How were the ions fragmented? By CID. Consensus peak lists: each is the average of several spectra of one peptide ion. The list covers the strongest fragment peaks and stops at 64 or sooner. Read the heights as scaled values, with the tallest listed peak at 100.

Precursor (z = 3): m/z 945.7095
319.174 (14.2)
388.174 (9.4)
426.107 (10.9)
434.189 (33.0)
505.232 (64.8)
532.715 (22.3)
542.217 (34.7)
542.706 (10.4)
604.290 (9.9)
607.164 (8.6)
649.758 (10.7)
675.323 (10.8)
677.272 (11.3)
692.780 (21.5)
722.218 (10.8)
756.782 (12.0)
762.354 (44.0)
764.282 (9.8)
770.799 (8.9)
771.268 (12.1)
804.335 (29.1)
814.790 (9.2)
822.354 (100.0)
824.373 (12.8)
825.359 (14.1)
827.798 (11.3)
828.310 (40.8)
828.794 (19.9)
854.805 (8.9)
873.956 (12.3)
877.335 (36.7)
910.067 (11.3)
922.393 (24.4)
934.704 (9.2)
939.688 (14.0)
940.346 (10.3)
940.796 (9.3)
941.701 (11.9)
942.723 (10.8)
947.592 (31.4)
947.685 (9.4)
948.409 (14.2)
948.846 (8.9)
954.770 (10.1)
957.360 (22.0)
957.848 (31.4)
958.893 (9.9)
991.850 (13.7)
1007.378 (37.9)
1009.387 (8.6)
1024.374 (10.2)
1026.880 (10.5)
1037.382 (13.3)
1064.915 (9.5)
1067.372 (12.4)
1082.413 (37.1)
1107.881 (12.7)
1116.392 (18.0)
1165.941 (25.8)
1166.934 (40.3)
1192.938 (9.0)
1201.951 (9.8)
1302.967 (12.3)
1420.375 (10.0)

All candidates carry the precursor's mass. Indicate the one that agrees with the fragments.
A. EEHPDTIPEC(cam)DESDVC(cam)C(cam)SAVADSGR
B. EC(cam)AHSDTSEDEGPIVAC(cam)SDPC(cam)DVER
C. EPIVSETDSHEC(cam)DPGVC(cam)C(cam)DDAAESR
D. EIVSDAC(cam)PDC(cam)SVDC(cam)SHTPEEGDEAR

A, namely EEHPDTIPEC(cam)DESDVC(cam)C(cam)SAVADSGR.

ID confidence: very high
Peak labels: 319.174 y3+ +SGR, 434.189 y4+ +D, 505.232 y5+ +A, 604.290 y6+ +V, 675.323 y7+ +A, 762.354 y8+ +S, 922.393 y9+ +C(cam), 1082.413 y10+ +C(cam), 756.782 y14++, 958.893 y17++ +EC(cam)D, 1007.378 y18++ +P, 822.354 b7+, 827.798 b14++, 877.335 b15++ +V, 957.360 b16++ +C(cam), 1037.382 b17++ +C(cam), 1116.392 b19++ +SA, 1165.941 b20++ +V, 532.715 y10-H2O++, 804.335 b7-H2O+, 939.688 prec-H2O+++, 957.848 b16++ 13C